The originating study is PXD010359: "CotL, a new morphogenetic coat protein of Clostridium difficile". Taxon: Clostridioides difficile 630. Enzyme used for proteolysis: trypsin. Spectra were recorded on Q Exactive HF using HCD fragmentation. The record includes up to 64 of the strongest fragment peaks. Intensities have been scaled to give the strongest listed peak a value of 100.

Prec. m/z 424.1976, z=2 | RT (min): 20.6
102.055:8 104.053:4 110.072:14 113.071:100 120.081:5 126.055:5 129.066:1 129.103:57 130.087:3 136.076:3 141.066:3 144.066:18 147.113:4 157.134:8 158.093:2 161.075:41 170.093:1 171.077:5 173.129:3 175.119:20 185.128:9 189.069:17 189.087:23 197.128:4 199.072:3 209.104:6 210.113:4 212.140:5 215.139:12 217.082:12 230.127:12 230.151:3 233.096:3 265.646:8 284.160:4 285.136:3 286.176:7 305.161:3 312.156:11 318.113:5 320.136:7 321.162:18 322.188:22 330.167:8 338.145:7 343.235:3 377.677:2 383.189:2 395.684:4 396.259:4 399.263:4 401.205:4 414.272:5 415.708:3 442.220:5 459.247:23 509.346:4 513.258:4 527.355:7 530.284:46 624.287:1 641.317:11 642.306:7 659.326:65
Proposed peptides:
  GMEAHFR [99%]
PTMs: none
Molecular formula: C36H54N12O10S
Theoretical neutral mass: 846.3807 Da
Intensity explained: 50%
Backbone bonds with an ion: 6 of 6
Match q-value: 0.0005
Protein match: 4-hydroxybutyrate CoA transferase (cat2, Q185L2)
Protein positions: 70-76
Protein's organism: Clostridioides difficile
Assignments: imm. E at 102.06; imm. M at 104.05; imm. H at 110.07; imm. F at 120.08; y1-NH3 at 158.09; a2 at 161.08; y1 at 175.12; b2 at 189.07; internal AH at 209.10; y4²⁺ at 265.65; internal HF at 285.14; y2-NH3 at 305.16; b3 at 318.11; internal EAH-H2O at 320.14; y5-H2O²⁺ at 321.16; y2 at 322.19; y5²⁺ at 330.17; internal EAH at 338.15; y6²⁺ at 395.68; y3-NH3 at 442.22; y3 at 459.25; y4-NH3 at 513.26; y4 at 530.28; y5-H2O at 641.32; y5-NH3 at 642.31; y5 at 659.33